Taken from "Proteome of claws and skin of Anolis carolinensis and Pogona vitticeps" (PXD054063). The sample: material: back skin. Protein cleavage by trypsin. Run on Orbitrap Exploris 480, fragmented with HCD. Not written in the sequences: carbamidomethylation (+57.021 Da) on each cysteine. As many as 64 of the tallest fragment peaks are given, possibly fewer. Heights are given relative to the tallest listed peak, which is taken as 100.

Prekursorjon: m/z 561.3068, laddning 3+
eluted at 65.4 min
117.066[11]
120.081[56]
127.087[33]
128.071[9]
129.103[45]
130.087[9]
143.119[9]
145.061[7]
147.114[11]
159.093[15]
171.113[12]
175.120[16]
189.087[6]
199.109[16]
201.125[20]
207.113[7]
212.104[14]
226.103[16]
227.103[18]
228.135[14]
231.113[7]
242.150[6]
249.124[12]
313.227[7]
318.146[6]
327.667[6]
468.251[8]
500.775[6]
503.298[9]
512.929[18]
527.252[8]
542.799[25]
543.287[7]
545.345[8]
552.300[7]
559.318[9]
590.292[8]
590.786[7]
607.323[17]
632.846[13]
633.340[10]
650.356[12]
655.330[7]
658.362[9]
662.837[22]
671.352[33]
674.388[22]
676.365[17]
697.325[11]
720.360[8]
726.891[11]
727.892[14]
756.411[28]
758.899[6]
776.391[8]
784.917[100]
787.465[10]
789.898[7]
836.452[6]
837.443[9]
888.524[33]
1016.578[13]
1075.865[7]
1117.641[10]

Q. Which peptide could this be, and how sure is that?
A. IGGLQEGTSYVFRVR, almost certain

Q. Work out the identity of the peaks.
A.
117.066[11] ?
120.081[56] immonium F
127.087[33] ?
128.071[9] ?
129.103[45] ?
130.087[9] ?
143.119[9] a2
145.061[7] ?
147.114[11] ?
159.093[15] ?
171.113[12] b2
175.120[16] y1
189.087[6] ?
199.109[16] ?
201.125[20] ?
207.113[7] ?
212.104[14] ?
226.103[16] ?
227.103[18] ?
228.135[14] b3
231.113[7] ?
242.150[6] ?
249.124[12] ?
313.227[7] ?
318.146[6] ?
327.667[6] ?
468.251[8] ?
500.775[6] ?
503.298[9] ?
512.929[18] ?
527.252[8] ?
542.799[25] y9++
543.287[7] ?
545.345[8] ?
552.300[7] ?
559.318[9] ?
590.292[8] ?
590.786[7] ?
607.323[17] y10++
632.846[13] ?
633.340[10] ?
650.356[12] ?
655.330[7] ?
658.362[9] ?
662.837[22] y11-NH3++
671.352[33] y11++
674.388[22] ?
676.365[17] ?
697.325[11] ?
720.360[8] ?
726.891[11] ?
727.892[14] y12++
756.411[28] y13++
758.899[6] ?
776.391[8] ?
784.917[100] y14++
787.465[10] ?
789.898[7] ?
836.452[6] ?
837.443[9] ?
888.524[33] ?
1016.578[13] ?
1075.865[7] ?
1117.641[10] ?

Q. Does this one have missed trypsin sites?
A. The peptide has 1, after R13.

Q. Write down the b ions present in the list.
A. b2 and b3.